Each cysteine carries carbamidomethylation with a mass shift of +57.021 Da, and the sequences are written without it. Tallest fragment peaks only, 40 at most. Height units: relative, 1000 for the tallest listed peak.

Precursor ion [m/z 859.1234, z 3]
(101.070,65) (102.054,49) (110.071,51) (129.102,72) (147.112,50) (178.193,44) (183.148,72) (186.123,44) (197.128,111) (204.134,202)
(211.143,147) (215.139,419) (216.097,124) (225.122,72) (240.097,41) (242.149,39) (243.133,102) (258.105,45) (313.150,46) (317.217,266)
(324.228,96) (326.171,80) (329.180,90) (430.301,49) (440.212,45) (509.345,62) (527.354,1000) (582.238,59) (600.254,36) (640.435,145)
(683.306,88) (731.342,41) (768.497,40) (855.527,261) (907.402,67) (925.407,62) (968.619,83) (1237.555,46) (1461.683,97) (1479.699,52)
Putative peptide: ELTNCGLHPNTLEQLSQIPLLGK
Confidence: 99%
Formula: C112H187N31O36S
Calculated monoisotopic mass: 2574.3476 Da
Share of listed intensity explained: 91%
Measured neutral mass: 2574.348 Da
Order taken from the database: E1-L2, T3-H8, P9-T11, L12-E13
Fragment annotation: 101.070 [imm Q], 102.054 [a1], 110.071 [imm H], 129.102 [y1-H2O], 147.112 [y1], 183.148 [internal IP-CO], 186.123 [y2-H2O], 204.134 [y2], 211.143 [internal IP], 215.139 [a2], 216.097 [internal TN], 225.122 [b2-H2O], 240.097 [internal EQ-H2O], 242.149 [internal QL], 243.133 [b2], 258.105 [internal EQ], 313.150 [internal PNT], 317.217 [y3], 324.228 [internal IPL], 326.171 [b3-H2O], 329.180 [internal LTN], 430.301 [y4], 440.212 [b4-H2O], 527.354 [y5], 640.435 [y6], 731.342 [b13-H2O++], 768.497 [y7], 855.527 [y8], 907.402 [b8-H2O], 925.407 [b8], 968.619 [y9], 1237.555 [b11], 1461.683 [b13-H2O], 1479.699 [b13]

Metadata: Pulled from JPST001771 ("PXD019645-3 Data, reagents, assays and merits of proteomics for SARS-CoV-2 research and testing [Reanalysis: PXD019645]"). Recorded for this sample: material: cells. Digest: trypsin. Spectra were acquired on Orbitrap Fusion Lumos.